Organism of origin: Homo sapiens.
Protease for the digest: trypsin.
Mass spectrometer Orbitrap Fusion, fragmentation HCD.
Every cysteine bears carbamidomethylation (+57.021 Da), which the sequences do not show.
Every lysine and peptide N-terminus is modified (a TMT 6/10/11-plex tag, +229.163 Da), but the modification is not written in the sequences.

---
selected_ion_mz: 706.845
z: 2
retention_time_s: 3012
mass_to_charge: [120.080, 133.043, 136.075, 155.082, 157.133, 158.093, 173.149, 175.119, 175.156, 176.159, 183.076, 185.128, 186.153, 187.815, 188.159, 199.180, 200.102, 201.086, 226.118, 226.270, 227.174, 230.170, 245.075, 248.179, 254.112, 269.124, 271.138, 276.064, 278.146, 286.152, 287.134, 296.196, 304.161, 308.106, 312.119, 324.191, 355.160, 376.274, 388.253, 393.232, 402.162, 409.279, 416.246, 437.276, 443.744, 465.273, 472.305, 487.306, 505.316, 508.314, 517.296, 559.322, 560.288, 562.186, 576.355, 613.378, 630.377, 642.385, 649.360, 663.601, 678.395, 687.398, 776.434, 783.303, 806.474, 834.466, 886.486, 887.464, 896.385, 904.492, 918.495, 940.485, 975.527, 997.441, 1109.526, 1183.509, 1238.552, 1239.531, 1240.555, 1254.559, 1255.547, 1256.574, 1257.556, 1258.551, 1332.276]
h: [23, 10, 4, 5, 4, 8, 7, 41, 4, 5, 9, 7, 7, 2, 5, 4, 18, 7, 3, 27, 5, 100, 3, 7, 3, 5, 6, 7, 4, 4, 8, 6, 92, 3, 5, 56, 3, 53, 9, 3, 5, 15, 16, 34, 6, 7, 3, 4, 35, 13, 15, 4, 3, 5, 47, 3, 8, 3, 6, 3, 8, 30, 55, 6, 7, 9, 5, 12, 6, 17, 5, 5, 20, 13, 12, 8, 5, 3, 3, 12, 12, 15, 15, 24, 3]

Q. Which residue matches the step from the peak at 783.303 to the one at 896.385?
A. Observed 113.082, residue mass 113.084, matched to leucine or isoleucine (L/I).

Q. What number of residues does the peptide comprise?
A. 9 residues long.

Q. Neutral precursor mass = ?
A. Taking the proton mass 1.00728 off the m/z and then multiplying by 2 gives 1411.675 Da.

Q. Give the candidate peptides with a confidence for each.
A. WTLGFCDER
Confidence in the match: 0.99

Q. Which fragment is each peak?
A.
120.080: imm. F
133.043: imm. C(cam)
158.093: y(1)-NH3
175.119: y(1)
230.170: whole tag
286.152: y(2)-H2O
287.134: y(2)-NH3
304.161: y(2)
388.253: a(1)
402.162: y(3)-NH3
416.246: b(1)
517.296: b(2)
562.186: y(4)-NH3
630.377: b(3)
687.398: b(4)
783.303: y(6)
806.474: a(5)
834.466: b(5)
896.385: y(7)
997.441: y(8)
1109.526: b(7)
1238.552: b(8)